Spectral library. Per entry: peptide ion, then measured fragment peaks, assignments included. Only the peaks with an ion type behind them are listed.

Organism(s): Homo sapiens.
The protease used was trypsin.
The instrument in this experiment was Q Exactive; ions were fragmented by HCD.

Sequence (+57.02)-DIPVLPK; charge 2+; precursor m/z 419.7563
[129.102 7] y_1-18
[130.086 3] y_1-17
[145.061 13] a_1
[147.113 8] y_1
[169.133 16] int(PV-28)
[173.056 2] b_1
[183.149 1] int(IP-28)
[197.128 32] int(PV)
[211.144 2] int(IP)
[226.155 10] y_2-18
[244.165 65] y_2
[258.145 100] a_2
[277.189 3] y_5(2+)
[286.140 4] b_2
[310.212 13] int(IPV)
[357.249 14] y_3
[407.265 1] int(PVLP)
[456.319 2] y_4
[553.371 35] y_5
How sure: 85%

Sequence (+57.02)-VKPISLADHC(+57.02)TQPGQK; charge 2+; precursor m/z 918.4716
[110.071 2] H immonium
[129.102 100] a_1
[147.113 3] y_1
[183.150 5] int(PI-28)
[211.144 4] int(PI)
[258.144 1] y_2-17
[275.172 2] y_2
[283.140 4] int(QPG)
[285.192 22] b_2
[298.174 4] int(PIS)
[332.194 3] y_3
[429.246 26] y_4
[597.324 1] int(PISLAD)
[767.885 1] y_14-17(2+)
[776.383 16] y_14(2+)
[818.386 3] y_7
[840.425 3] y_15(2+)
[881.512 2] b_8
[909.964 2] p-17(2+)
[955.437 6] y_8
[1070.457 4] y_9
[1141.500 4] y_10
[1254.575 3] y_11
[1341.628 5] y_12
[1407.697 5] b_12
[1454.690 2] y_13
[1534.740 3] y_14-17
[1551.757 27] y_14
How sure: 85%